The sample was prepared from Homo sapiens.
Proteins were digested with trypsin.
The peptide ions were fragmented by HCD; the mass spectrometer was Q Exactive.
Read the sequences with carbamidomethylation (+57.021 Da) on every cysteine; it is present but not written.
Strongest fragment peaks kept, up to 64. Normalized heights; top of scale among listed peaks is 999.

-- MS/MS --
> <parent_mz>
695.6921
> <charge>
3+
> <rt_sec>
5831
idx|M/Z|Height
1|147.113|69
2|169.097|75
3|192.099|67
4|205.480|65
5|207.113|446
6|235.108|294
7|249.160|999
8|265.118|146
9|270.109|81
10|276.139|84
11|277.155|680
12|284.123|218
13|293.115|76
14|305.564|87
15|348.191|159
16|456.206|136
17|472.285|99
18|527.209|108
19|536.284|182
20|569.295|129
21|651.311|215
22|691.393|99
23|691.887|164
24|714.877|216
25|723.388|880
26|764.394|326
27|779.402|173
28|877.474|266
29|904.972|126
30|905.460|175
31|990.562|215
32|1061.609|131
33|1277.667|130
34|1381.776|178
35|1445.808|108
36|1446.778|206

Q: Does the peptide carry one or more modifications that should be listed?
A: Yes, this peptide has oxidation on M16.

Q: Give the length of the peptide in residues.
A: 18 amino acid residues.

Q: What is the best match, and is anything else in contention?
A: LYAYEPADTALLLDNM(+15.99)KK
P(correct): 0.99

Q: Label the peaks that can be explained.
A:
  147.113 y1
  169.097 int PA
  207.113 int YA-CO
  235.108 int YA
  249.160 a2
  276.139 int M(+15.99)K
  277.155 b2
  284.123 int PAD
  348.191 b3
  456.206 int PADTA
  472.285 y4-CH4SO
  527.209 int YAYE
  536.284 y4
  569.295 int PADTAL
  651.311 y5
  714.877 y13-NH3++
  723.388 y13++
  764.394 y6
  779.402 y14-NH3++
  877.474 y7
  904.972 y16++
  990.562 y8
  1061.609 y9
  1277.667 y11

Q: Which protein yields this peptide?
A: Anterior gradient protein 2 homolog (AGR2, O95994), residues 149 to 166.

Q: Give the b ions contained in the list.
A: b2 and b3.

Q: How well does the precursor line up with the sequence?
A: Calculated m/z 695.6906 implies an error of +2.1 ppm.

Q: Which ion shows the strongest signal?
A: m/z: 249.160 | Ion: a2 | Description: the first 2 residues (LY), charge 1+, minus CO